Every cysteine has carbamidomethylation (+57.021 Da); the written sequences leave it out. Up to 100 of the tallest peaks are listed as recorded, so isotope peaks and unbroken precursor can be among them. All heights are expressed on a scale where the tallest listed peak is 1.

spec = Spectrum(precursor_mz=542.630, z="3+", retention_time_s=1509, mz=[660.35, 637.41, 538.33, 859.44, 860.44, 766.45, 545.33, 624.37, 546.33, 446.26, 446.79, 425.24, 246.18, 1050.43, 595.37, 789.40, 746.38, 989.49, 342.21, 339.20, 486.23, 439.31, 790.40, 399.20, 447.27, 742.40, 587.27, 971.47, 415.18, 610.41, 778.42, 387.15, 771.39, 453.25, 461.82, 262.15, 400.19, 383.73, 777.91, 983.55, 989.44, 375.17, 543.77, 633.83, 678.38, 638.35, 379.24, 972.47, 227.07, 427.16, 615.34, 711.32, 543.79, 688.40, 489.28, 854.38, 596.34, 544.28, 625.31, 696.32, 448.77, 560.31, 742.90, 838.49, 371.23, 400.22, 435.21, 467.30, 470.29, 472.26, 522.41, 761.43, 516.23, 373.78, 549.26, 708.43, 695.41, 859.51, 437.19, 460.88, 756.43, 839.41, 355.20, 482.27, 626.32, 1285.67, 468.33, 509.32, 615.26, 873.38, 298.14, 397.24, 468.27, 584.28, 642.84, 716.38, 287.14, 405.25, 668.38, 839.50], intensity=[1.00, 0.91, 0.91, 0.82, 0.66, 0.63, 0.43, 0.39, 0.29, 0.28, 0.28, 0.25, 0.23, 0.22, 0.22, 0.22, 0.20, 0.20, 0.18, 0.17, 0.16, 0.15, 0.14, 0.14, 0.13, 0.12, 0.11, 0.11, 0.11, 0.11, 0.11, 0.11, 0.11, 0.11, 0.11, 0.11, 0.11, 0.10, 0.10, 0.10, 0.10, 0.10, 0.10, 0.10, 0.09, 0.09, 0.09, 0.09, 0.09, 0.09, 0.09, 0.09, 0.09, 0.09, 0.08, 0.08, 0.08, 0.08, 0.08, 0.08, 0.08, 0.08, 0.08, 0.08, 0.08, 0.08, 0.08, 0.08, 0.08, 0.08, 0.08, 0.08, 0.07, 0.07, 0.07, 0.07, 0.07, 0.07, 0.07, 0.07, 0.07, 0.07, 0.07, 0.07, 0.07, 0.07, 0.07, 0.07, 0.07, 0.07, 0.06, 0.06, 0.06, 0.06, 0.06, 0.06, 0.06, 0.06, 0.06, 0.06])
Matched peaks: 246.18 is y2; 446.26 is y4; 545.33 is y5; 660.35 is y6; 789.40 is y7; 989.49 is y9; 642.84 is y12++; 742.40 is y14++; 777.91 is y15++; 342.21 is b4; 538.33 is b6; 637.41 is b7; 766.45 is b8; 383.73 is b8++; 626.32 is b13++; 771.39 is y7-H2O; 971.47 is y9-H2O; 633.83 is y12-H2O++; 415.18 is internal-AEDV; 425.24 is internal-PVVE; 447.27 is y4 M+1; 546.33 is y5 M+1; 742.90 is y14++ M+1; 790.40 is y7 M+1; 972.47 is y9-H2O M+1
Sequence: AAAKPVVEAEDVAEVK
Assignment confidence: near certain, 99%
Modified residues: none; Molecular formula: C71H120N18O25; Calculated monoisotopic mass: 1624.8672 Da; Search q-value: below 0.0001; Protein: Ribonuclease E (rne, Q57DJ7); Protein's organism: Brucella abortus; Neutral mass: 1624.868 Da; Order not fixed by the main ion series: A3-K4, P5-V6, V15-K16

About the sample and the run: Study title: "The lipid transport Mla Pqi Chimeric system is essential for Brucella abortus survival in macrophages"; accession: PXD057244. Organism of origin: Brucella abortus. Recorded for this sample: material: cell lysate; extract: Strep-tag affinity pull-down of MpcA (MagStrep XT beads). The protease here was trypsin. Recorded on timsTOF Pro.